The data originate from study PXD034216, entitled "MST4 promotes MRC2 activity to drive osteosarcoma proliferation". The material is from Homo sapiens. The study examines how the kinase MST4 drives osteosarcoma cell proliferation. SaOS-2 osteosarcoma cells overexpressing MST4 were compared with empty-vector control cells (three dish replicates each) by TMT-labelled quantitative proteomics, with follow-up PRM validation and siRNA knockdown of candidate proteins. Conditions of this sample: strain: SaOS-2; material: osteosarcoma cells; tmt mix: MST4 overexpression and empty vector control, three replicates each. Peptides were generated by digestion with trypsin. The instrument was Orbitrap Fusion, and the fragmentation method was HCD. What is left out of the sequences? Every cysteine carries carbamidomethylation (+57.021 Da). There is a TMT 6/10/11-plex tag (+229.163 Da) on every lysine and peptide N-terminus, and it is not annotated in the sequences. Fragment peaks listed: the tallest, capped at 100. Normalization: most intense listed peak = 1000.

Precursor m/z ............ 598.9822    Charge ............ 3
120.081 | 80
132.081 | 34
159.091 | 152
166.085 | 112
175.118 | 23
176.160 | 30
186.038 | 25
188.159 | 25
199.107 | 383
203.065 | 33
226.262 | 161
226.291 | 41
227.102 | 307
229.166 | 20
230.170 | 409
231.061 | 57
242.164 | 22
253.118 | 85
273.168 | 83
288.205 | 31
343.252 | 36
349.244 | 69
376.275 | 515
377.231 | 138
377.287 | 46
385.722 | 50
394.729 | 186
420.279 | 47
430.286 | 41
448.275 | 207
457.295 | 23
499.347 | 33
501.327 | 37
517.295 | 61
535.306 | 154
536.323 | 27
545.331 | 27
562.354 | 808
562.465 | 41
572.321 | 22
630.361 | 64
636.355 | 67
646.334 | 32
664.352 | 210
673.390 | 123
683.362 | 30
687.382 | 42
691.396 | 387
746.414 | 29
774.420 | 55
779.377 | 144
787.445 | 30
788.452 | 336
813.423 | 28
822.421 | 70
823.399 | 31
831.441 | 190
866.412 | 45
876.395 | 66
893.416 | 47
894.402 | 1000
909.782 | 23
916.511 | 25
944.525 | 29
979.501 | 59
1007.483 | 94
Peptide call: FASEN[Deamidated]DLPEWK
Probability: 99%
Modified residues: deamidation on N5 | Theoretical neutral mass: 1793.9242 Da | Error: +0.3 ppm | Matched intensity: 77% | Cleavages seen: 9 of 10 | Protein match: Ran-specific GTPase-activating protein (RANBP1, P43487) | Residues: 58-68 | Organism: Homo sapiens | Order taken from the database: F1-A2
Marked peaks:
b6: 894.40
y2: 562.35
y1: 376.28
intact tag: 230.17
y3: 691.40
int(PE-CO): 199.11
y4: 788.45
int(PE): 227.10
b4: 664.35
b2: 448.28
y4(2+): 394.73
b3: 535.31
imm. W: 159.09
b5: 779.38
y3-H2O: 673.39
b7: 1007.48
y2-NH3(2+): 273.17
imm. F: 120.08
a1: 349.24
a4: 636.36
b6-H2O: 876.40
b3-H2O: 517.30
int(N[Deamidated]D): 231.06
y4-H2O(2+): 385.72
a2: 420.28
a6: 866.41
int(N[Deamidated]D-CO): 203.07
b4-H2O: 646.33
y2-NH3: 545.33